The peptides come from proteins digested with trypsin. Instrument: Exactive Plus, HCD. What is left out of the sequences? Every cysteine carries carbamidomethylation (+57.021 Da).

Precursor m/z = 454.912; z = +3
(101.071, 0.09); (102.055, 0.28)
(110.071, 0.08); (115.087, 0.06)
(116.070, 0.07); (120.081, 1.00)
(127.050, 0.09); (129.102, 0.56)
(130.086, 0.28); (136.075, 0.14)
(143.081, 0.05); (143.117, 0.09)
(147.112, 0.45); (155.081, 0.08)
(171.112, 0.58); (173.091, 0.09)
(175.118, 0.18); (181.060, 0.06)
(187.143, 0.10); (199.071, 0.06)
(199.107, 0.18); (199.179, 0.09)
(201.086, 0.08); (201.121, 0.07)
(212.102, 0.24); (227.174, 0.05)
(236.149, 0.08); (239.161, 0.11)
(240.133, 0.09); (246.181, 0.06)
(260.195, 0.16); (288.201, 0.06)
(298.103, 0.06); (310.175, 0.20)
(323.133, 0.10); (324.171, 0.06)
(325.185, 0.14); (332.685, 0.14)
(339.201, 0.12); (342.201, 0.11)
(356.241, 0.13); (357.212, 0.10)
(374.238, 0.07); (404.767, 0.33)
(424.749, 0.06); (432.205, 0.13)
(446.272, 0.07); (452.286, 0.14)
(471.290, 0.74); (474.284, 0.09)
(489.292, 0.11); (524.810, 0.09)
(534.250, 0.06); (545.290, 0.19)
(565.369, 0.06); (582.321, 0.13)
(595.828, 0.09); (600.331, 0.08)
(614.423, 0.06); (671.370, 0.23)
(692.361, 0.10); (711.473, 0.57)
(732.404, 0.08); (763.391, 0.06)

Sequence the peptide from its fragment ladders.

The precursor sits at m/z 454.912 with charge 3+, so the neutral mass is 1361.714 Da.

Series: y; read from: C-terminus; start: water plus a proton (19.018):
y1 147.112: +128.094 = K
y2 260.195: +113.083 = L/I
y3 374.238: +114.043 = N
y4 471.290: +97.052 = P
y5 600.331: +129.041 = E
y6 671.370: +71.039 = A
Step from the final y ion to the whole peptide (MH+): 691.35 = residues not identified by this step

b series, N-terminal end first, starting from the mass of a proton (1.007):
b(n) 432.205: +431.198 = residues not identified by this step
b(n) 545.290: +113.085 = L/I
b(n) 692.361: +147.071 = F
b(n) 763.391: +71.030 = A

Combined: <gap 431.198>LFAEPNLK. These steps give only the mass of each gap. L is written for L/I.

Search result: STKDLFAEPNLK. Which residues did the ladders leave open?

The gap of 431.198 is STKD, calculated 431.202.
Whole peptide: calculated 1361.719 Da, measured 1361.714.

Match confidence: high
Matched peaks: 147.11 [y1] | 260.20 [y2] | 374.24 [y3] | 471.29 [y4] | 236.15 [y4(2+)] | 600.33 [y5] | 671.37 [y6] | 432.21 [b4] | 545.29 [b5] | 692.36 [b6] | 763.39 [b7] | 129.10 [y1-18] | 130.09 [y1-17] | 357.21 [y3-17] | 582.32 [y5-18] | 325.19 [int. PNL] | 102.06 [immonium E] | 120.08 [immonium F]